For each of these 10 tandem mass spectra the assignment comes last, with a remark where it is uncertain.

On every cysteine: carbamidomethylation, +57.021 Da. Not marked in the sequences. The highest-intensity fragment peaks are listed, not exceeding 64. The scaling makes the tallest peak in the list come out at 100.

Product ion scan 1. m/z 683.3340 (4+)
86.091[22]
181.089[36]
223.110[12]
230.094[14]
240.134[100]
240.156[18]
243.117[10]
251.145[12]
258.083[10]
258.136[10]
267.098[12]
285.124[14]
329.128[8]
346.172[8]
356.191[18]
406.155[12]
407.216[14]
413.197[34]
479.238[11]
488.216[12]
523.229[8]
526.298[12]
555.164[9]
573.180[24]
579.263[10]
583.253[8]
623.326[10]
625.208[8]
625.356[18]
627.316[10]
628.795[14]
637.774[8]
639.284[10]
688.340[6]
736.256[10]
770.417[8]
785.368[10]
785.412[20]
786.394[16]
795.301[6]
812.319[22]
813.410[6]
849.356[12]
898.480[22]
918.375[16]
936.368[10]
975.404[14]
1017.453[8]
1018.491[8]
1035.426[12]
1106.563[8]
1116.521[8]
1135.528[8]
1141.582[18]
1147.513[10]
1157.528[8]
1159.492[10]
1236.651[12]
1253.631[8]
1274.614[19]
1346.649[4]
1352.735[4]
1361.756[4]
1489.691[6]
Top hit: unassigned

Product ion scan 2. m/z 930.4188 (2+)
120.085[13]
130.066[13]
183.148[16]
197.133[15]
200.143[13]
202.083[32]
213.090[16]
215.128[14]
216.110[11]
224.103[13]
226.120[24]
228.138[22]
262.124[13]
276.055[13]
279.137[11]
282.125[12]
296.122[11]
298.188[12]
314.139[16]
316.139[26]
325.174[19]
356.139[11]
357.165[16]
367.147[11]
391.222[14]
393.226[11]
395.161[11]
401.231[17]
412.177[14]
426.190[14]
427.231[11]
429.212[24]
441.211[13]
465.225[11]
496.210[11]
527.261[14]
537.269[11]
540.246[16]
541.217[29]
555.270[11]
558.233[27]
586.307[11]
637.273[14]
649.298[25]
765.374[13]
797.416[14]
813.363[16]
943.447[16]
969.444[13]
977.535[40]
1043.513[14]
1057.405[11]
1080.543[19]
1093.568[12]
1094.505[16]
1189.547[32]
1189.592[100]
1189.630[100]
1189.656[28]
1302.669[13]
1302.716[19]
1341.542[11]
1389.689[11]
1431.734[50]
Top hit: unassigned

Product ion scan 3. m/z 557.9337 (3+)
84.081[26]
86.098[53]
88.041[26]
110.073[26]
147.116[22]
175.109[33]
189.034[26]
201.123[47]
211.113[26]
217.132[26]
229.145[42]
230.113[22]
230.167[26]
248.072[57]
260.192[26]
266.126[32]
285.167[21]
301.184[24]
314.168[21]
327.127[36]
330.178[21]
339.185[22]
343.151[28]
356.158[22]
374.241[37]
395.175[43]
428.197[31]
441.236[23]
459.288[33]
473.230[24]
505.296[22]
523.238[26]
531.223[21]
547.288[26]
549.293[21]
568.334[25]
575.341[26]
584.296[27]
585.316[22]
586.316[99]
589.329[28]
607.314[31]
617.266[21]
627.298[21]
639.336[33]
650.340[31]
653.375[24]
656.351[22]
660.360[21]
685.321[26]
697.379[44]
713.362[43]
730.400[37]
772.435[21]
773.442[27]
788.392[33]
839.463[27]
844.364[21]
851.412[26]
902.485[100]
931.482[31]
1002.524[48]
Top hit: not identified

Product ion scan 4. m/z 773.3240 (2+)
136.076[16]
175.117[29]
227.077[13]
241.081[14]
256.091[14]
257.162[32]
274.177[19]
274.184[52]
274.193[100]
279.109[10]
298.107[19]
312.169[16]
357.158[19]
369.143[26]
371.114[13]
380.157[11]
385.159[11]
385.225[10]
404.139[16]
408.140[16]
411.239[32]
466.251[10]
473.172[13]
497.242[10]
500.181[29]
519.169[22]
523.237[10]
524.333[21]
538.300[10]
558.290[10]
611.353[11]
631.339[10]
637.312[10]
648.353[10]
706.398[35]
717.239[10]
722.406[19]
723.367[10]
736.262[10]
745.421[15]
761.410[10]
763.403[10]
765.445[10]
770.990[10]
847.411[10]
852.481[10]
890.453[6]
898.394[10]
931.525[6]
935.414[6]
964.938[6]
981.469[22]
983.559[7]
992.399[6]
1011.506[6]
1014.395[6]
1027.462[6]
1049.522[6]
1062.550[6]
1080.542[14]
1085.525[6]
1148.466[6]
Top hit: unknown

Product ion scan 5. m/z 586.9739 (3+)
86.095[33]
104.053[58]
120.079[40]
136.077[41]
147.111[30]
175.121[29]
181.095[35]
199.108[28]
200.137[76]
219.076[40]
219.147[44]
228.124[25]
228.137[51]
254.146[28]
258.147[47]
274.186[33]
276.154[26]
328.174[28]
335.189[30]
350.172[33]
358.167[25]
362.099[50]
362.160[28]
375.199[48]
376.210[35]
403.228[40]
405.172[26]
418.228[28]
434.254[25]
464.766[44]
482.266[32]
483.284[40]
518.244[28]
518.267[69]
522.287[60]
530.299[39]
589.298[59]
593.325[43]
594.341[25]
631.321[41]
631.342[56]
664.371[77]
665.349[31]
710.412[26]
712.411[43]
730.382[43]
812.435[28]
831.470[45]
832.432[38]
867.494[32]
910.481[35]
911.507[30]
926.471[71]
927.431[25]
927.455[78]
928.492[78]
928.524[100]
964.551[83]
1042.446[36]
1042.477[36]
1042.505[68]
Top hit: none found

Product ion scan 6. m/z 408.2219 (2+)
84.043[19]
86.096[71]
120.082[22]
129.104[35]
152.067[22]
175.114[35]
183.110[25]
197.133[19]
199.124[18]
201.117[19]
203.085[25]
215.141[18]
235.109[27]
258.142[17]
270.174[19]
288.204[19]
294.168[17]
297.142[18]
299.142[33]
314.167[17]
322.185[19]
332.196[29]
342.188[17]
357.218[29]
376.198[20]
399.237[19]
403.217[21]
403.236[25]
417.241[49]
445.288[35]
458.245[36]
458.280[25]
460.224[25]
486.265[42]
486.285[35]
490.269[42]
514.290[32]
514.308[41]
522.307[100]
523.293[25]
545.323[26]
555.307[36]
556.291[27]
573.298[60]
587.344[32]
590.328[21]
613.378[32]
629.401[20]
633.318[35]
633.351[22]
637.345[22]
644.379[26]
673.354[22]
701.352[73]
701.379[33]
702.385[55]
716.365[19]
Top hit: AMVPELR (0.50) or other (0.50)
Fragment matches:
86.096 imm(L/I)
417.241 y3
514.290 y4
613.378 y5
203.085 b2
288.204 y2
399.237 y3-H2O

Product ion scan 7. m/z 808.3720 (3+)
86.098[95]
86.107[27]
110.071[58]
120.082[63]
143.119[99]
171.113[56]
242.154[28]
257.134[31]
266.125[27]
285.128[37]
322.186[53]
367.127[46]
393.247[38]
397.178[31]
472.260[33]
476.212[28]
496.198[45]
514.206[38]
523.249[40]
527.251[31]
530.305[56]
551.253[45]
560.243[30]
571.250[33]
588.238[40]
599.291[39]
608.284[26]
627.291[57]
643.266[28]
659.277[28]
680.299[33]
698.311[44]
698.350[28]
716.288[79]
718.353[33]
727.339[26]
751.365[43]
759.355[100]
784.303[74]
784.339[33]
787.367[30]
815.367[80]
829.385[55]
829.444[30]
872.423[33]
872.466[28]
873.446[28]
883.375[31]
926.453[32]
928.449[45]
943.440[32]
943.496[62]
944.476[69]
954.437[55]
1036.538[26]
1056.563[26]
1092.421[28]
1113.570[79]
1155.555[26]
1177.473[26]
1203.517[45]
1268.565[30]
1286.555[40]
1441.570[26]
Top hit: no confident match

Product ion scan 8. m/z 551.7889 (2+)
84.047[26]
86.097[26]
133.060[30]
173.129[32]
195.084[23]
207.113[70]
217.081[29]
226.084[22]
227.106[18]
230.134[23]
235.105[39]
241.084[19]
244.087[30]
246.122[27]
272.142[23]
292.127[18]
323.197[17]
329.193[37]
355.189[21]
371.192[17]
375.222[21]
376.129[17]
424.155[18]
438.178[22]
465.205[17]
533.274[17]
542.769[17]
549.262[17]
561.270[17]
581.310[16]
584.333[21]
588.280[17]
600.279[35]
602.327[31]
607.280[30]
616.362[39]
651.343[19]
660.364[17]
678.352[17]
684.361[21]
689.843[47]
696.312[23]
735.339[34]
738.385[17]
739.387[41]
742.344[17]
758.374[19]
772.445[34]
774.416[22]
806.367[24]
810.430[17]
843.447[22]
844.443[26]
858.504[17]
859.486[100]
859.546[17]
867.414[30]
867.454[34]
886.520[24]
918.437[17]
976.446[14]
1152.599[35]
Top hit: unknown

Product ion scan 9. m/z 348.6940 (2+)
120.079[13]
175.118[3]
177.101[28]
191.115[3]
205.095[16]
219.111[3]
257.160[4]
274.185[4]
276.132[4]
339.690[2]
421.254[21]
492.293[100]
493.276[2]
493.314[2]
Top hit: GGPGPGVR (0.50) or other (0.50)
Fragment matches:
274.185 y2
257.160 y2-NH3
175.118 y1
339.690 parent-H2O++

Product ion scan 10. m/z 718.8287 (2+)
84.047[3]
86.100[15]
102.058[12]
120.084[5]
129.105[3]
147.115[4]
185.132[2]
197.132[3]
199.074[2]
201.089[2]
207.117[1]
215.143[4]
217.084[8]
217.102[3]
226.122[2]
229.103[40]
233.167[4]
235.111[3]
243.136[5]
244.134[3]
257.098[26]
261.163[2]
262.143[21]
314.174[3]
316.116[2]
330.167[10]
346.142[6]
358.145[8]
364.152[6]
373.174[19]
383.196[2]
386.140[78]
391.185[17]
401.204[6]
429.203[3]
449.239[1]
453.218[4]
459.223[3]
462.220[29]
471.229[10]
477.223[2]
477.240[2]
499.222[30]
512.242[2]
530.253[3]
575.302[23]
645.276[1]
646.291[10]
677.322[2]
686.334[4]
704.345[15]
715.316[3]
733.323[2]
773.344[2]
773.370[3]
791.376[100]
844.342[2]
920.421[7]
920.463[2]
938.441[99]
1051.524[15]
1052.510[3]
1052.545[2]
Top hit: no reliable match

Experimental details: Source organism: Homo sapiens. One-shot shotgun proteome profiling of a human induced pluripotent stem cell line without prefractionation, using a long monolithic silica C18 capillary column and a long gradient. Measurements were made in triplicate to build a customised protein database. The sample was digested using trypsin. The data come from TripleTOF 5600.